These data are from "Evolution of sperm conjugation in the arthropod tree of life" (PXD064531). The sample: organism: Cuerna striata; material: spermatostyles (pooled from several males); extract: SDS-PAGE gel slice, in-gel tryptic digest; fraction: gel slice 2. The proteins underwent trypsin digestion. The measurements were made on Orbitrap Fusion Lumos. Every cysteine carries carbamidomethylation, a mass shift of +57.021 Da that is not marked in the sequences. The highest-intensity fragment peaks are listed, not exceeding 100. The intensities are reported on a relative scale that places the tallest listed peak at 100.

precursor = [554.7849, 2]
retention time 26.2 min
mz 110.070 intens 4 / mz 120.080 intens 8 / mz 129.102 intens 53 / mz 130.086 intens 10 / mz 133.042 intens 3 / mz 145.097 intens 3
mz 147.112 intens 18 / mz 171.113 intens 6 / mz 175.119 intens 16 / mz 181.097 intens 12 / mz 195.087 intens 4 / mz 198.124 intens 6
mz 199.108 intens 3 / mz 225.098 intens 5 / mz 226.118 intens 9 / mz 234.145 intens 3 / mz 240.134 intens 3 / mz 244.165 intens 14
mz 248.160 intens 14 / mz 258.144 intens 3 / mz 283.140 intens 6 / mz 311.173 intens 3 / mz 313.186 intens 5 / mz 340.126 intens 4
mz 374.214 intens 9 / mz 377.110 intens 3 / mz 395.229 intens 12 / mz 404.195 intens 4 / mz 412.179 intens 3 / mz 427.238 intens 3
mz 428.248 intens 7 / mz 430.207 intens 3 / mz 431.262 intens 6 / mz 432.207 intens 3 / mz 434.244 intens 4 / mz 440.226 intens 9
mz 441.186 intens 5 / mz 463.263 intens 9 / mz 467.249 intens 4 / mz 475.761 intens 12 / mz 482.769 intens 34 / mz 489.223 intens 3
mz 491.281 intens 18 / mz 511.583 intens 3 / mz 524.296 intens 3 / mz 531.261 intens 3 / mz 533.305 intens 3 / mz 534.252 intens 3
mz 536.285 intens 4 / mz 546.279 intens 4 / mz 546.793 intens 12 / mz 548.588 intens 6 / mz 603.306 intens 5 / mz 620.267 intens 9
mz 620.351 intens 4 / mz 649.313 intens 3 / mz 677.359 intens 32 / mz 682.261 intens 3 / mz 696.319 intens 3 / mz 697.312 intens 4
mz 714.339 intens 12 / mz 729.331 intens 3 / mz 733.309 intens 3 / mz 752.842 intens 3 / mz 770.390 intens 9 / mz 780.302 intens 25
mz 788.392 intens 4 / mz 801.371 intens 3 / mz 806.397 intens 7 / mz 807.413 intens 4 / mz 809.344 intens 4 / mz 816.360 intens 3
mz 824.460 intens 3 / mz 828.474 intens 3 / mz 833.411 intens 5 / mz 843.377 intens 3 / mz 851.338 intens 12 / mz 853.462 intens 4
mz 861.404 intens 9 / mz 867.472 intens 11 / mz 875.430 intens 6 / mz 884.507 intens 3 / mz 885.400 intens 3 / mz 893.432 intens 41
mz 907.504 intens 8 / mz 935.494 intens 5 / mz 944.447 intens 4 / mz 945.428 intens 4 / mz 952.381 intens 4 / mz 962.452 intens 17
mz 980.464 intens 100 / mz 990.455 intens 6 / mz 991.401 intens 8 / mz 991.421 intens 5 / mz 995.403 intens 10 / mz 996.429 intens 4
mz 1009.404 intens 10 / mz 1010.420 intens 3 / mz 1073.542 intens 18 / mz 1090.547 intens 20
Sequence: KSSEGPQFTK
Confidence: 99%
Molecular formula: C48H77N13O17; Calculated mass: 1107.5560 Da; Bonds covered: 8 of 9; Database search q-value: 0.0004; Protein match: Uncharacterized protein (g.37678, A0A1B6F2Y0); Position in protein: 112-121; Neutral mass: 1107.555 Da; Specificity: one end was not made by the enzyme; Order taken from the database: P6-Q7
Marked peaks: {"imm(F)": 120.080, "y1-H2O+": 129.102, "y1-NH3+": 130.086, "y1+": 147.112, "b2-H2O+": 198.124, "b2-NH3+": 199.108, "y2+": 248.160, "int(GPQ)": 283.140, "y3+": 395.229, "int(EGPQ)": 412.179, "int(GPQF)": 430.207, "b4+": 432.207, "b5+": 489.223, "y5-NH3+": 603.306, "y6+": 677.359, "b7-NH3+": 697.312, "b7+": 714.339, "y7-H2O+": 788.392, "y7+": 806.397, "a8+": 833.411, "b8+": 861.404, "y8-H2O+": 875.430, "y8+": 893.432, "b9-H2O+": 944.447, "b9-NH3+": 945.428, "b9+": 962.452, "y9+": 980.464}